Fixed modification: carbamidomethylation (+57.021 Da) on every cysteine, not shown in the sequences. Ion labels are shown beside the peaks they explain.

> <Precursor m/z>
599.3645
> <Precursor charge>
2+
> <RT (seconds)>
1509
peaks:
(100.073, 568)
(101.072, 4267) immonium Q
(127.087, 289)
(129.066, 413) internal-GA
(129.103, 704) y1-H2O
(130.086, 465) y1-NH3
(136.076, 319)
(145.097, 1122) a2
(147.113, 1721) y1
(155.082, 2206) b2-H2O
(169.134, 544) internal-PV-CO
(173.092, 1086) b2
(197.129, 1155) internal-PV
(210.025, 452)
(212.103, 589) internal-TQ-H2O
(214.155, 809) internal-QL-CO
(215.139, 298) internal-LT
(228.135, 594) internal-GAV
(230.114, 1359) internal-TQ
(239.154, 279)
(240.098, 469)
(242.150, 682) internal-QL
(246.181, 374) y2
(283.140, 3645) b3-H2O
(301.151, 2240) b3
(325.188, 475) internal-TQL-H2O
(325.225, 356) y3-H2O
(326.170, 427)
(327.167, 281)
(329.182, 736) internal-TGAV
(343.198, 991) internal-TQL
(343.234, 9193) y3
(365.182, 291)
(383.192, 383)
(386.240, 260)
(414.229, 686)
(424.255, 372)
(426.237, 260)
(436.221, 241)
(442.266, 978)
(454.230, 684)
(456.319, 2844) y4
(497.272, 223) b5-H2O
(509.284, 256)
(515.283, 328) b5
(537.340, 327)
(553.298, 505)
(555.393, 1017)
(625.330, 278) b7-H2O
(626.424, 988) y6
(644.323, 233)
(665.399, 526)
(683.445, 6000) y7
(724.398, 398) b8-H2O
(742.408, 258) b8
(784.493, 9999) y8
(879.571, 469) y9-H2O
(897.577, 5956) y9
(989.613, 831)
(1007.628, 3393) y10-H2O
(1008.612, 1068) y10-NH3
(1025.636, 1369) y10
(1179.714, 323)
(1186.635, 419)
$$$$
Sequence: ATQLTGAVLPVK
Probability correct: 0.99
PTMs: none | Chemical formula: C54H96N14O16 | Theoretical neutral mass: 1196.7129 Da | Matched intensity: 86% | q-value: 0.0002

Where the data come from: The analysed material came from Acanthamoeba castellanii str. Neff. Recorded for this sample: strain: Neff; material: purified mature cyst walls. Protein digestion was performed with trypsin.